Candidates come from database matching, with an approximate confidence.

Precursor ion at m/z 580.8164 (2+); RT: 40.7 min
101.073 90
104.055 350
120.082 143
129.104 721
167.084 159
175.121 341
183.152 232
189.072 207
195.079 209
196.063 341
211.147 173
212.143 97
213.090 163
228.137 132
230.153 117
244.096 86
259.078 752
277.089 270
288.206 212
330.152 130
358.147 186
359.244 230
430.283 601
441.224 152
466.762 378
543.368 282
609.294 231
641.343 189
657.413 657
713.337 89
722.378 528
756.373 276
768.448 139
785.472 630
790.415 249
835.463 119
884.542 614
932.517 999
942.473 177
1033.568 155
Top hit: EM[+15.9949]VQNIAALR
Probability: 0.99
PTMs: oxidation on M2; Elemental formula: C48H85N15O16S; Calculated monoisotopic mass: 1159.6019 Da; Precursor error: +14.0 ppm; Observed mass: 1159.618 Da
Peak identities: {"Q immonium": 101.07, "M immonium": 104.06, "y1": 175.12, "b2-CH4SO": 213.09, "int. VQ": 228.14, "b2-H2O": 259.08, "b2": 277.09, "y2": 288.21, "b3-H2O": 358.15, "y3": 359.24, "y4": 430.28, "y5": 543.37, "y6": 657.41, "b6-H2O": 713.34, "y7-NH3": 768.45, "y7": 785.47, "y8": 884.54}

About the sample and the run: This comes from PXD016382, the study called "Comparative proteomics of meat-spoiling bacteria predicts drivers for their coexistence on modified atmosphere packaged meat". Recorded for this sample: material: bacterial cells; medium: meat simulation medium; time: exponential growth phase. The digestion used trypsin. Which instrument and fragmentation? Q Exactive HF-X and HCD.